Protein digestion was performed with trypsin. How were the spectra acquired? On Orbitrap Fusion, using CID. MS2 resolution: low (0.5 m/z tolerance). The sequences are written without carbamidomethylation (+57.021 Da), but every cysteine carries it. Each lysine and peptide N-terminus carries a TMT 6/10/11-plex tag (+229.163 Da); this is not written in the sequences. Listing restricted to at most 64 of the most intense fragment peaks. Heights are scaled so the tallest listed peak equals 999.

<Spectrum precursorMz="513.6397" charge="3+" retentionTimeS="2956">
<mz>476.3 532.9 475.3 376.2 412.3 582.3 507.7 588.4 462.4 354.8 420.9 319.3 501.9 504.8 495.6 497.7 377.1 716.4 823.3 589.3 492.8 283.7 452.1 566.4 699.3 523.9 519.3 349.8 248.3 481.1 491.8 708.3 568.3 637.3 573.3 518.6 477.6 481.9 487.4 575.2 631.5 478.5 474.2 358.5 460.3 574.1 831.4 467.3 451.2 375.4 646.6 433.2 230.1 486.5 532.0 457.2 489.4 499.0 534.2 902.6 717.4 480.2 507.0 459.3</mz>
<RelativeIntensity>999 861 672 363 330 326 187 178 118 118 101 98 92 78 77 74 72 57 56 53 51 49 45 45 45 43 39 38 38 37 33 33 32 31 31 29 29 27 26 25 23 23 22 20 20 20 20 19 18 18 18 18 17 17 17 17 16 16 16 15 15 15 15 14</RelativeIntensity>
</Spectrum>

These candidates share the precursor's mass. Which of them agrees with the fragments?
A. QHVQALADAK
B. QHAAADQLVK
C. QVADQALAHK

Option B.

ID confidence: 99%
Identified fragments: y1 (376.2), y2 (475.3), y3 (588.4), y4 (716.4), y5 (831.4), y7²⁺ (487.4), b3 (566.4), b4 (637.3), b4²⁺ (319.3), b5 (708.3), b5²⁺ (354.8), b6 (823.3), b6²⁺ (412.3), b7²⁺ (476.3), b8²⁺ (532.9), b9²⁺ (582.3), precursor-H2O³⁺ (507.7), y1 13C (377.1), y3 13C (589.3), y4 13C (717.4)